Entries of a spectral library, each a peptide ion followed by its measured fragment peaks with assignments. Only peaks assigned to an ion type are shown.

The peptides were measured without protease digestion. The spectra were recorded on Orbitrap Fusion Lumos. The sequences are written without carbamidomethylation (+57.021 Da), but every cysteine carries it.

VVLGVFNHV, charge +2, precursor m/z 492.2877
110.071 7 Imm-H
120.080 5 Imm-F
171.149 94 a2
199.143 57 b2
252.108 5 internal NH
255.144 29 y2
270.180 4 internal VLG
352.160 4 y3-NH3
369.187 14 y3
499.225 5 y4-NH3
516.255 29 y4
615.323 10 y5
655.322 11 y6-NH3
672.344 73 y6
768.402 27 y7-NH3
785.427 100 y7
884.495 13 y8
Estimated probability: 0.99